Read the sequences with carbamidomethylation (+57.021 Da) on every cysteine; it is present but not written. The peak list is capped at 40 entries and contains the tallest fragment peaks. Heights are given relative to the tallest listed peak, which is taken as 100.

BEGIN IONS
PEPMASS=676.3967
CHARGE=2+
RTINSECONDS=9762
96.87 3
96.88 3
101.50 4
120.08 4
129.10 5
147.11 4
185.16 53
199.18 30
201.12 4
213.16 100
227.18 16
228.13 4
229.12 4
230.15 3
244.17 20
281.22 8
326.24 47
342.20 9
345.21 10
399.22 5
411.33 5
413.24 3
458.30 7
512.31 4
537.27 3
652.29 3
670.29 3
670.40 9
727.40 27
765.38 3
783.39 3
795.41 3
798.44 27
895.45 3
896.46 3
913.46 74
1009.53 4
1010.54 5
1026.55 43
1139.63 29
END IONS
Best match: VLLIDAGPDLTPK
ID confidence: 99%
Runners-up: none
Modified residues: none | Share of listed intensity explained: 86% | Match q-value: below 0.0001
Matched peaks: [(147.11, "y1"), (244.17, "y2"), (345.21, "y3"), (458.30, "y4"), (727.40, "y7"), (798.44, "y8"), (913.46, "y9"), (1026.55, "y10"), (1139.63, "y11"), (213.16, "b2"), (326.24, "b3"), (129.10, "y1-18"), (895.45, "y9-18"), (185.16, "a2"), (199.18, "internal LL-28"), (201.12, "internal ID-28"), (227.18, "internal LL"), (229.12, "internal ID"), (342.20, "internal LID"), (413.24, "internal LIDA")]

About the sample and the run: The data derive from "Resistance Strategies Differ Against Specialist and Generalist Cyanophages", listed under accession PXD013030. Sample conditions: organism: Synechococcus; treatment: cyanophage infection. Digest: trypsin. Acquisition details: instrument Q Exactive, fragmentation HCD.